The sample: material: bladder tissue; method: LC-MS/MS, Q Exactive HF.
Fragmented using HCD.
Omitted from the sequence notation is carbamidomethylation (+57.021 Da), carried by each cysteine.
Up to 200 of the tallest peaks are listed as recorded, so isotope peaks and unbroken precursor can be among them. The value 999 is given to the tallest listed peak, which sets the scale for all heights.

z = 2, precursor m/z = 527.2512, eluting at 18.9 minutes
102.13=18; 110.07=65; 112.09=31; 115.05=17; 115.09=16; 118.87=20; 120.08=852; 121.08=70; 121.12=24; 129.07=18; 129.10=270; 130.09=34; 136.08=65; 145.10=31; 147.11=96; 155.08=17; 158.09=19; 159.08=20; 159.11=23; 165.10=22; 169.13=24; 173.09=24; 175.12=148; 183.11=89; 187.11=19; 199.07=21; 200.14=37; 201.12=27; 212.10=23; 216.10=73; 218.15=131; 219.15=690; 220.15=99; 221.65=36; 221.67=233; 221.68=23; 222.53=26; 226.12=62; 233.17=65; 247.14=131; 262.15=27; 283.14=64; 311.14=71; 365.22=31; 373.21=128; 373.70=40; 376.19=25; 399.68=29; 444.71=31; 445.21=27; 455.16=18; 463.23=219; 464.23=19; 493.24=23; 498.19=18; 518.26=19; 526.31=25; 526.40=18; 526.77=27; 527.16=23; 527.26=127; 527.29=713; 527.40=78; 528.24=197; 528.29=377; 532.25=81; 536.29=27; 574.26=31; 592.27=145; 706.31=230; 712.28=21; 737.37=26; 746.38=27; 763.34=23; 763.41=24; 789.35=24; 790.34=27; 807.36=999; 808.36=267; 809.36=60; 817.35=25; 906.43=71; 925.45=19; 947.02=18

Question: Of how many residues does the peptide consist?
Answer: Peptide length = 9 residues.

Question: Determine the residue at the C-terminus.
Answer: R, arginine.

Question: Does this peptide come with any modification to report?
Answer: Modifications to report: none.

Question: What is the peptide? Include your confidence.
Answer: FVTNESNSR - near certain

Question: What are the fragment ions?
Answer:
112.09 imm R-NH3
120.08 imm F
121.08 imm F 13C
158.09 y1-NH3+
175.12 y1+
183.11 internal-VT-H2O
201.12 internal-VT
216.10 internal-TN
219.15 a2+
220.15 a2+ 13C
247.14 b2+
262.15 y2+
376.19 y3+
444.71 y8-H2O++
445.21 y8-H2O++ 13C
463.23 y4+
464.23 y4+ 13C
574.26 b5-NH3+
592.27 y5+
706.31 y6+
789.35 y7-H2O+
790.34 y7-NH3+
807.36 y7+
808.36 y7+ 13C
809.36 y7+ 13C2
906.43 y8+

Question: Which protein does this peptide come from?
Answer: Lysine-specific demethylase 6A (KDM6A, O15550), residues 1343 to 1351.

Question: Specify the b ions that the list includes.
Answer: b2.